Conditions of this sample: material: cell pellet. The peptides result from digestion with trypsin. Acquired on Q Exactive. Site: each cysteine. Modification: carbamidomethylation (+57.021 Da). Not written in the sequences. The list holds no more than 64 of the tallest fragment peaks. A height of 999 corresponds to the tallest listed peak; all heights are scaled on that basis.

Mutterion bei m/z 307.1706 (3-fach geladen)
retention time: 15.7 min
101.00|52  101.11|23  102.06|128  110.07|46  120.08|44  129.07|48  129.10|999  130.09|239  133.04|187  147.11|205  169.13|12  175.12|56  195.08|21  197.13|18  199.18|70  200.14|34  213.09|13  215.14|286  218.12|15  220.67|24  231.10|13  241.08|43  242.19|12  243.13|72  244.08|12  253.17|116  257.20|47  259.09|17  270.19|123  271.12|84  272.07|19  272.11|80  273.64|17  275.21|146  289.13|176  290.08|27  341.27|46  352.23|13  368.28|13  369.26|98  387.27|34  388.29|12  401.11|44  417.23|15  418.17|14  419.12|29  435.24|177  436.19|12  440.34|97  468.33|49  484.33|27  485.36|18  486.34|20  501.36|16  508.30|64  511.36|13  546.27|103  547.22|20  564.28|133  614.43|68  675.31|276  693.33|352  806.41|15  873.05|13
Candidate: ILEECKK
Probability: 98%
Precursor error: +6.0 ppm | Explained intensity: 61% | Backbone bonds with an ion: 6 of 6 | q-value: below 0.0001 | Residues whose order the peaks leave open: none
Peak labels: 101.11 [imm(K)]; 102.06 [imm(E)]; 129.10 [y1-H2O]; 130.09 [y1-NH3]; 133.04 [imm(C(cam))]; 147.11 [y1]; 199.18 [a2]; 218.12 [y3++]; 257.20 [y2-H2O]; 273.64 [y4-H2O++]; 275.21 [y2]; 401.11 [int(EEC-H2O)]; 417.23 [y3-H2O]; 419.12 [int(EEC)]; 435.24 [y3]; 546.27 [y4-H2O]; 564.28 [y4]; 675.31 [y5-H2O]; 693.33 [y5]; 806.41 [y6]